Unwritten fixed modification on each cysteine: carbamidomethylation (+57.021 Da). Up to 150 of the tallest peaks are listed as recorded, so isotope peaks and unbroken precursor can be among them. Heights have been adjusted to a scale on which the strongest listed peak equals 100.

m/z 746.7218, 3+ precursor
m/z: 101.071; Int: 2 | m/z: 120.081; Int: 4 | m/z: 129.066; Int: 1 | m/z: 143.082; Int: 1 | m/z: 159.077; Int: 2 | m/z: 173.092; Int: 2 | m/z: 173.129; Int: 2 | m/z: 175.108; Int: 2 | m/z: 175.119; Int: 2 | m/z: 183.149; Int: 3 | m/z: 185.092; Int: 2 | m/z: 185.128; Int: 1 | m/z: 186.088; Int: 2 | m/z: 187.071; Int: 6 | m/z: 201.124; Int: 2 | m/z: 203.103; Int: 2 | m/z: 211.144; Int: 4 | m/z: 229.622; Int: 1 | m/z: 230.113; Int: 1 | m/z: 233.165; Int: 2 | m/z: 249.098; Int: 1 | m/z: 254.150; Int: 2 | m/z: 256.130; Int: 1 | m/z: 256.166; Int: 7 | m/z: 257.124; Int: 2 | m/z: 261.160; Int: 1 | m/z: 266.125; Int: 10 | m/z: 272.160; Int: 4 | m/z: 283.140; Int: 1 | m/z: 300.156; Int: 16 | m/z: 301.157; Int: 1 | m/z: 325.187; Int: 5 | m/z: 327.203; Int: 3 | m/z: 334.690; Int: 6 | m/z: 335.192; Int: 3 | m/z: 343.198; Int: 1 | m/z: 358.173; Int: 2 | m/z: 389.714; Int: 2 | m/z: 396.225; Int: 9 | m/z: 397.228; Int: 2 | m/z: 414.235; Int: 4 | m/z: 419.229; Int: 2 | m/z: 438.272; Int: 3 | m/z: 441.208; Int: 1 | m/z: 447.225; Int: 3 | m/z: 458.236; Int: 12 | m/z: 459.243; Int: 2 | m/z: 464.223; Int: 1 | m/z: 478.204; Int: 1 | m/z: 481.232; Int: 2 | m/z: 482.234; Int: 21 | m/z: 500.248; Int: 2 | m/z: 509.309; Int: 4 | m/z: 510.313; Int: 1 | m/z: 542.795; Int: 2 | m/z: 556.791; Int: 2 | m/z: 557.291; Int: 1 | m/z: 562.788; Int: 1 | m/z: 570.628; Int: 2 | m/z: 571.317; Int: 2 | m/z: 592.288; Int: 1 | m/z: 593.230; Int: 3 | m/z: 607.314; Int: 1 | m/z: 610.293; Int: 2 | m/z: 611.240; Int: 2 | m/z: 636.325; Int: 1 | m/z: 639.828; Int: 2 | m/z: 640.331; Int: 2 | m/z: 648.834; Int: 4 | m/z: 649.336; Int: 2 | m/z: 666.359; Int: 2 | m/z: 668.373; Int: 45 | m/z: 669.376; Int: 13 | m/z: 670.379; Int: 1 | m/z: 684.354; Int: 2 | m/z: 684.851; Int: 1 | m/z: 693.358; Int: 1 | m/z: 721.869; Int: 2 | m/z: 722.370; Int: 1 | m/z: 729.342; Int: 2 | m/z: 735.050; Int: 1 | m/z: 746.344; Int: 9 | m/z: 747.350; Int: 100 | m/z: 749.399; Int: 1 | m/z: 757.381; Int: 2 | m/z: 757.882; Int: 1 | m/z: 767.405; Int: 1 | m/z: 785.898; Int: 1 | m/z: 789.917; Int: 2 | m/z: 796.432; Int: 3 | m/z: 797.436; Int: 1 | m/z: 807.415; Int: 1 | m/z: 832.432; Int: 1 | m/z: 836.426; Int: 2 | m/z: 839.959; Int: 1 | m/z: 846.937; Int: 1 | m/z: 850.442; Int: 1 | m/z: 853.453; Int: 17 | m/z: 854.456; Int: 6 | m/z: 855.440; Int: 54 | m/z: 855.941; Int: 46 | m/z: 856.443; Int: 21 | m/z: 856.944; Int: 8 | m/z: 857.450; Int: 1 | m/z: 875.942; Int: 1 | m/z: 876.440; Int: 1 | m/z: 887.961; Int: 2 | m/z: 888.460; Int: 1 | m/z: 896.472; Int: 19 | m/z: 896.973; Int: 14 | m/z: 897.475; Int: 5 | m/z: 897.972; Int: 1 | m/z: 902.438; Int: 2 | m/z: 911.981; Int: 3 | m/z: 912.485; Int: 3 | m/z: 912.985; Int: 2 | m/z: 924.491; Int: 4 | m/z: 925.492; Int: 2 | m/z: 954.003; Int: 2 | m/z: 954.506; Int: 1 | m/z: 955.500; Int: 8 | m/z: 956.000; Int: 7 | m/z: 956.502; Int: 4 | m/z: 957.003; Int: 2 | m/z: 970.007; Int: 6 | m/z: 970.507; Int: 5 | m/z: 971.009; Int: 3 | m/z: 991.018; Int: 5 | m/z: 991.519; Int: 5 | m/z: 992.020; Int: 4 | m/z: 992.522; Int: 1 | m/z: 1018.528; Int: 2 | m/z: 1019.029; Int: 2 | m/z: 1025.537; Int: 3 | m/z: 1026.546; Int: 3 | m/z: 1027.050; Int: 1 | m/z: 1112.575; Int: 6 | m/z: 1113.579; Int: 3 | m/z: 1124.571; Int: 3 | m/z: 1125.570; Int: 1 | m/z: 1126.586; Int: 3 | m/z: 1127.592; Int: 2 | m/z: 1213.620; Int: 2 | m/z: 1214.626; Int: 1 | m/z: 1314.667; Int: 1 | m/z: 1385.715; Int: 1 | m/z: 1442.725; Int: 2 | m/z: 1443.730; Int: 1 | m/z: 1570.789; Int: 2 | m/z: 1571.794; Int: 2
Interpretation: GEIFPSRDPITTAGQPLPGER
Assignment confidence: 99%
Mass error: -0.2 ppm; Bond coverage: 14 of 20; Precursor neutral mass: 2237.144 Da; Order taken from the database: G1-E2, P5-D8, P18-E20
Fragment annotation: 101.071 imm(Q) | 120.081 imm(F) | 129.066 internal AG | 159.077 a2 | 173.092 internal TA | 175.108 internal TT-CO | 175.119 y1 | 183.149 internal PI-CO | 185.092 internal PS | 186.088 internal GQ | 187.071 b2 | 203.103 internal TT | 211.144 internal PI | 229.622 y4²⁺ | 230.113 internal TAG | 233.165 internal IF-CO | 257.124 internal AGQ | 261.160 internal IF | 272.160 a3 | 283.140 internal GQP | 300.156 b3 | 301.157 b3 M+1 | 334.690 y6²⁺ | 335.192 y6²⁺ M+1 | 358.173 internal TAGQ | 389.714 y7-H2O²⁺ | 396.225 internal GQPL | 397.228 internal GQPL M+1 | 419.229 a4 | 441.208 y4-NH3 | 447.225 b4 | 458.236 y4 | 459.243 y4 M+1 | 500.248 b9²⁺ | 556.791 b10²⁺ | 557.291 b10²⁺ M+1 | 571.317 y5 | 607.314 b11²⁺ | 648.834 b12-H2O²⁺ | 649.336 b12-H2O²⁺ M+1 | 666.359 internal PSRDPI | 668.373 y6 | 669.376 y6 M+1 | 670.379 y6 M+2 | 684.354 b13-H2O²⁺ | 684.851 b13-H2O²⁺ M+1 | 693.358 b13²⁺ | 721.869 b14²⁺ | 722.370 b14²⁺ M+1 | 785.898 b15²⁺ | 796.432 y7 | 797.436 y7 M+1 | 836.426 y8-NH3 | 853.453 y8 | 854.456 y8 M+1 | 887.961 y17-NH3²⁺ | 888.460 y17-NH3²⁺ M+1 | 896.472 y17²⁺ | 896.973 y17²⁺ M+1 | 897.475 y17²⁺ M+2 | 897.972 y17²⁺ M+3 | 902.438 b8 | 924.491 y9 | 925.492 y9 M+1 | 970.007 y18²⁺ | 970.507 y18²⁺ M+1 | 971.009 y18²⁺ M+2 | 1025.537 y10 | 1026.546 y19²⁺ | 1027.050 y19²⁺ M+1 | 1112.575 b10 | 1113.579 b10 M+1 | 1126.586 y11 | 1127.592 y11 M+1 | 1213.620 b11 | 1214.626 b11 M+1 | 1314.667 b12 | 1385.715 b13 | 1442.725 b14 | 1443.730 b14 M+1 | 1570.789 b15 | 1571.794 b15 M+1

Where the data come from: Source organism: Homo sapiens. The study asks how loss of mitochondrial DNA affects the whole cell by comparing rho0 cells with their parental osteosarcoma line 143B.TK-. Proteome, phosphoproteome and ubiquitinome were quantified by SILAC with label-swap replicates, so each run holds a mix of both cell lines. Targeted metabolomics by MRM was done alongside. The sample: material: cells; strain: 143B.TK- and its rho0 derivative (mixed); method: SILAC labelling, Q Exactive; silac mix: rho0 cells versus parental 143B.TK- cells. MS2 fragmentation method: HCD.